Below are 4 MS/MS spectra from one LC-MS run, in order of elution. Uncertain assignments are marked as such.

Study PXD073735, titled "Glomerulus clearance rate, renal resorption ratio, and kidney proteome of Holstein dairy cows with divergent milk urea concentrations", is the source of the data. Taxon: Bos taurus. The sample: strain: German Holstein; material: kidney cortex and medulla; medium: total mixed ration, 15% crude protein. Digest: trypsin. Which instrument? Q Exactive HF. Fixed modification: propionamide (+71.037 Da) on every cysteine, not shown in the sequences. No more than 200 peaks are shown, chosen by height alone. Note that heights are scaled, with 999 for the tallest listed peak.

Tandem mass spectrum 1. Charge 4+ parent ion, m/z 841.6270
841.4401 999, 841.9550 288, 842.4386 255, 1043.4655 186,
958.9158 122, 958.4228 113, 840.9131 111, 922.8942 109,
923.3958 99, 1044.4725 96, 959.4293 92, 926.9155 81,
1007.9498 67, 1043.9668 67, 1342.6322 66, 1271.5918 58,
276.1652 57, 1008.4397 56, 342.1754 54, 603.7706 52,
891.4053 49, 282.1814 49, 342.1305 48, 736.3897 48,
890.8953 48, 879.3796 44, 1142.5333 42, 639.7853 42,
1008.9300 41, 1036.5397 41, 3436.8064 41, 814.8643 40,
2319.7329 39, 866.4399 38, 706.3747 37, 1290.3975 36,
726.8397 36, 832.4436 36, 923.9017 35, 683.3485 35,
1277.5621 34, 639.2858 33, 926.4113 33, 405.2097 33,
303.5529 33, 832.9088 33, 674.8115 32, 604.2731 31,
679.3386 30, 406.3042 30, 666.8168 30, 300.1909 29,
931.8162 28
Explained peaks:
y2	276.1652
b3-18	282.1814
b3	300.1909
internal PED	342.1305
y3	405.2097
y17(3+)	639.2858
y6	706.3747
y14(2+)	814.8643
y15(2+)	879.3796
y16-64(2+)	890.8953
y16(2+)	922.8942
y16(2+)+i	923.3958
y16(2+)+2i	923.9017
y17-64(2+)	926.4113
y17-64(2+)+i	926.9155
y17(2+)	958.4228
y17(2+)+i	958.9158
y18(2+)	1007.9498
y9	1036.5397
b9	1043.4655
b9+i	1044.4725
b11	1277.5621
Best match: VTVVCEPEDYAAVASEM[Oxidation]QDSDSKDTSLETR via the M+1 peak
Posterior probability: 0.90
Modified residues: oxidation on M17; Intensity explained: 34%; Residues the ladder does not order: V1-V3, V4-D9, Y10-A11, M17-D21, S22-D24, T25-L27, T29-R30

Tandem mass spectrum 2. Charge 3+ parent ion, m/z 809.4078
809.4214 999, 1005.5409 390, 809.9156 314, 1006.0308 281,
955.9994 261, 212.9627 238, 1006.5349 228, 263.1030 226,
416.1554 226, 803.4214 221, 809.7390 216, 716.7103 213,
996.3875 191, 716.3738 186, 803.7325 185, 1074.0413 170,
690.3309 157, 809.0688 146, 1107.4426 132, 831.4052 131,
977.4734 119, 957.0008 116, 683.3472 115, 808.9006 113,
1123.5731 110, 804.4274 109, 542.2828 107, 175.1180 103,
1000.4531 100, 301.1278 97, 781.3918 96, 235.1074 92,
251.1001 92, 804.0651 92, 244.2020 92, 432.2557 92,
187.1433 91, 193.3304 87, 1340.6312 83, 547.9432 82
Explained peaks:
y1	175.1180
a2	251.1001
internal YH	301.1278
b3	416.1554
y4	432.2557
b11(2+)	683.3472
y6	690.3309
y18(3+)	716.3738
y18(3+)+i	716.7103
y7	803.4214
y7+i	804.4274
precursor(3+)	809.0688
y16(2+)	955.9994
y17(2+)	1005.5409
b9	1123.5731
Best match: DYHVERPLLNQEQLEELGSR via the M+1 peak
Posterior probability: 0.90
Modified residues: none; Intensity explained: 35%; Residues the ladder does not order: D1-Y2, E5-L9, N10-Q11, E12-Q13, L17-S19

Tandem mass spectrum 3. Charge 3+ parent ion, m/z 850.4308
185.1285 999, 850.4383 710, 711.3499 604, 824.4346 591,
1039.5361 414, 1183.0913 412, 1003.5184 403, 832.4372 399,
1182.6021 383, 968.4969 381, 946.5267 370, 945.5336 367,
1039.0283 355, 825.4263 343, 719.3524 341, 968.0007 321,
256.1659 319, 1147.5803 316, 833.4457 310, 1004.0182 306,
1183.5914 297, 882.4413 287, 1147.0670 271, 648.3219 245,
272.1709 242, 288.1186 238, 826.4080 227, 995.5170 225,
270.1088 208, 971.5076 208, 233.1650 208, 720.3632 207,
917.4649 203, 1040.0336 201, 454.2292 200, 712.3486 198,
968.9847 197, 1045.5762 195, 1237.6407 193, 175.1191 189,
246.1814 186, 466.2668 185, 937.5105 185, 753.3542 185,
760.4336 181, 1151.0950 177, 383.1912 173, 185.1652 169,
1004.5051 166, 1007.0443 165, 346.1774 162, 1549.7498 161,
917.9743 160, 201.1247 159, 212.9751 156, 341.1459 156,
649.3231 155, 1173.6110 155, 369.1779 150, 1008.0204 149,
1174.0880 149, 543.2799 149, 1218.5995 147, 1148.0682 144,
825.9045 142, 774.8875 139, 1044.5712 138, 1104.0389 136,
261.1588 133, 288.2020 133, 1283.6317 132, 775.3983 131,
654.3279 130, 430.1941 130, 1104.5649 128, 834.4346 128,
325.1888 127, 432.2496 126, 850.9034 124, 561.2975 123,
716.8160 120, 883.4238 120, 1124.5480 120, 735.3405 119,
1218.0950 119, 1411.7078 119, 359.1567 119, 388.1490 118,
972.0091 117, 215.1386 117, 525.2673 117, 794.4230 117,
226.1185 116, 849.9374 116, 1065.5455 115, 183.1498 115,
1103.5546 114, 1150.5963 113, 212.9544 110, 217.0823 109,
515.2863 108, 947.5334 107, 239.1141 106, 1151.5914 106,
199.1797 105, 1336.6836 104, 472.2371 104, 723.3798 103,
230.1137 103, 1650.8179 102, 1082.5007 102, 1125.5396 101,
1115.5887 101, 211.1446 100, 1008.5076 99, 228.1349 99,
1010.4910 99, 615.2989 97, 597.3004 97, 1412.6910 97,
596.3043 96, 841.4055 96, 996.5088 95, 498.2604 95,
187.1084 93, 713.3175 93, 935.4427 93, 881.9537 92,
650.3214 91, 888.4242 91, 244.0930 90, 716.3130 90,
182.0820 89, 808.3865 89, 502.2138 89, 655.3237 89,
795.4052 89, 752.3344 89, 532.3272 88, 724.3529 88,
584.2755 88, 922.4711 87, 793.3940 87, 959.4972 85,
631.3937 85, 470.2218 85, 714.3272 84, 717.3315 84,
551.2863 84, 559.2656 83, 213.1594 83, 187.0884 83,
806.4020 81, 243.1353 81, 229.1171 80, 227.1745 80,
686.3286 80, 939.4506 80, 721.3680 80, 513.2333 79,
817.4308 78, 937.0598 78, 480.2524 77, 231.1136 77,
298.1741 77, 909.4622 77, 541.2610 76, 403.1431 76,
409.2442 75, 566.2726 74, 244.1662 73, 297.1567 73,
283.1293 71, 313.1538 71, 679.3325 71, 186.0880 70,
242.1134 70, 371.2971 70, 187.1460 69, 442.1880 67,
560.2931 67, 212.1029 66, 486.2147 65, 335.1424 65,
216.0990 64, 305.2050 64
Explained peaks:
b2	185.1285
internal AAS-18	212.1029
internal LGG	228.1349
internal AAS	230.1137
y2	246.1814
b3	256.1659
internal ASE-18	270.1088
internal ASE	288.1186
b4-18	325.1888
internal AASE	359.1567
y3	409.2442
b5-18	454.2292
y4	466.2668
b5	472.2371
a6	515.2863
b6-18	525.2673
b6	543.2799
b12-18(2+)	560.2931
b7-18	596.3043
y5	597.3004
y6	654.3279
y7	711.3499
y7+i	712.3486
y14(2+)	774.8875
b16(2+)	806.4020
y8	824.4346
y15(2+)	825.4263
y16(2+)	881.9537
y17(2+)	917.4649
y17(2+)+i	917.9743
y9	937.5105
y18-17(2+)	959.4972
y18(2+)	968.0007
y18(2+)+i	968.4969
y19(2+)	1003.5184
y19(2+)+i	1004.0182
y20(2+)	1039.0283
y20(2+)+i	1039.5361
y20(2+)+2i	1040.0336
y21(2+)	1103.5546
y22(2+)	1147.0670
y23-64(2+)	1150.5963
y23-64(2+)+i	1151.0950
y23-64(2+)+2i	1151.5914
y23-17(2+)	1174.0880
y23(2+)	1182.6021
y24(2+)	1218.0950
y24(2+)+i	1218.5995
y12	1283.6317
b14	1336.6836
y13	1411.7078
Best match: LAASEAATAITHQAM[Oxidation]QILGGMGYVK via the M+1 peak
Posterior probability: 0.99
Modified residues: oxidation on M15; Intensity explained: 37%; Residues the ladder does not order: M15-Q16, V24-K25

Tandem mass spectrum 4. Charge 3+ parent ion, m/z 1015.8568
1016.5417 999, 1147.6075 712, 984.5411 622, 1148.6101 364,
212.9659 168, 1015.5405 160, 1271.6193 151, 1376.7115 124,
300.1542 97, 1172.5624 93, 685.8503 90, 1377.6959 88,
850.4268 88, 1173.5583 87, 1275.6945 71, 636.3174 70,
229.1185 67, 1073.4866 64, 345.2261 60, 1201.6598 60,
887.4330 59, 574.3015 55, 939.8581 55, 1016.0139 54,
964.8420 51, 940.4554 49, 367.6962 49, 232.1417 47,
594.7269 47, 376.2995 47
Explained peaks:
b2	229.1185
y2	232.1417
b3	300.1542
y3	345.2261
y11(2+)	574.3015
y8	850.4268
b7	887.4330
b8-18	940.4554
b9	1073.4866
y11	1147.6075
y11+i	1148.6101
b10	1172.5624
b10+i	1173.5583
b11	1271.6193
y12	1275.6945
y13	1376.7115
Best match: DLAW[Dioxidation]LQQADVVVAEVTQPSLGVGYELGR
Posterior probability: 0.35
Alternatives: another sequence or form, probability 0.65